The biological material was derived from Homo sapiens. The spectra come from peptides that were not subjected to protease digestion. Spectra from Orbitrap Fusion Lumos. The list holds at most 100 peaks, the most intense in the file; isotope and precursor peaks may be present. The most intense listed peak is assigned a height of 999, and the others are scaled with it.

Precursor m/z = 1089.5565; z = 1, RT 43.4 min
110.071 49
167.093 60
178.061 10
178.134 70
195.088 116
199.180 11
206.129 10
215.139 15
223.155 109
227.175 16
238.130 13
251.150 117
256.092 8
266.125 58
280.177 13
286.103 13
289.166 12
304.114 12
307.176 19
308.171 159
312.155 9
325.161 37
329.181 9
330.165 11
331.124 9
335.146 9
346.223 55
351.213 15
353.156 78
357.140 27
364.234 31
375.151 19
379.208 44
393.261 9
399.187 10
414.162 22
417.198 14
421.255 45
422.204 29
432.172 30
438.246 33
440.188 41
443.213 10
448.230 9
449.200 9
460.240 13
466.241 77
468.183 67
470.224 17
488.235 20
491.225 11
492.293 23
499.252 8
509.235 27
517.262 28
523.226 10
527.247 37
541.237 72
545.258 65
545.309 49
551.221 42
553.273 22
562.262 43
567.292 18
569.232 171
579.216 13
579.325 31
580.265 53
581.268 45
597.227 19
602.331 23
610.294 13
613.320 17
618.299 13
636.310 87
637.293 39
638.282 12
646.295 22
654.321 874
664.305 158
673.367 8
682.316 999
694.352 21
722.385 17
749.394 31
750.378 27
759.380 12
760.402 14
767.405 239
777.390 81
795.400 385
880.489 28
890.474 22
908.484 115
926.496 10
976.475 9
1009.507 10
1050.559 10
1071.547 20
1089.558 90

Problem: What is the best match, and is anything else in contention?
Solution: ITDSAGHILY
Est. probability: 0.99
Other possibilities: none

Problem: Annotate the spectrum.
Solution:
110.071  imm H
215.139  b2
266.125  int. AGH
286.103  int. TDS-18
304.114  int. TDS
308.171  int. GHI
330.165  b3
331.124  int. DSAG
353.156  int. SAGH
364.234  int. HIL
375.151  int. TDSA
379.208  int. AGHI
417.198  b4
421.255  int. GHIL
460.240  a5
470.224  b5-18
488.235  b5
517.262  a6
527.247  b6-18
545.258  b6
545.309  y4
602.331  y5
654.321  a7
664.305  b7-18
673.367  y6
682.316  b7
760.402  y7
767.405  a8
777.390  b8-18
795.400  b8
880.489  a9
890.474  b9-18
908.484  b9
976.475  y9
1071.547  precursor-18
1089.558  precursor